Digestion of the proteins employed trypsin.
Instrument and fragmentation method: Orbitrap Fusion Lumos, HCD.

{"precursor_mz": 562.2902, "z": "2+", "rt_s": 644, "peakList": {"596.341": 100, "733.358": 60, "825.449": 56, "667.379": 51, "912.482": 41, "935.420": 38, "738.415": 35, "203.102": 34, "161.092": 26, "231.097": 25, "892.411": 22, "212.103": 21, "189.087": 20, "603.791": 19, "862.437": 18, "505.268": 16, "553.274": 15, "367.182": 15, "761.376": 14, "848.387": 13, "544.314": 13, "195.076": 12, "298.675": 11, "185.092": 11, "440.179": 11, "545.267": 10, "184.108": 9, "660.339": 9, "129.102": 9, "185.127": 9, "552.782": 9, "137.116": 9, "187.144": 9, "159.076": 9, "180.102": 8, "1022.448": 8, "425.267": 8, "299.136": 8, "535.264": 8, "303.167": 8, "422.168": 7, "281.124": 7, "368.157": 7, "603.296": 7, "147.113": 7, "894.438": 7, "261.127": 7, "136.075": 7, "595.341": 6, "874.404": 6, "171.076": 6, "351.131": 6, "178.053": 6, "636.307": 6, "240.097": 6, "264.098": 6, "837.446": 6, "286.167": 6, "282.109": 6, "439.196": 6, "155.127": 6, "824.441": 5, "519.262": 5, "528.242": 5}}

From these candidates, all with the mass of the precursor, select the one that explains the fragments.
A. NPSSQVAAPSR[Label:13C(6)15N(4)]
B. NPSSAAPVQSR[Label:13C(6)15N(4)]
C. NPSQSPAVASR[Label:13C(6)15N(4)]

Choose B, NPSSAAPVQSR[Label:13C(6)15N(4)]. b and y ions matched: 7 for A, 11 for B and 6 for C.

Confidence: near certain, 99%
Peak annotations: 159.076 = internal-SA, 184.108 = a_2, 185.092 = internal-PS, 185.127 = y_1, 195.076 = b_2-NH3, 212.103 = b_2, 281.124 = b_3-H2O, 282.109 = b_3-NH3, 298.675 = y_5^2, 299.136 = b_3, 368.157 = b_4-H2O, 439.196 = b_5-H2O, 440.179 = b_5-NH3, 505.268 = y_10^2, 528.242 = b_6, 596.341 = y_5, 667.379 = y_6, 738.415 = y_7, 825.449 = y_8, 912.482 = y_9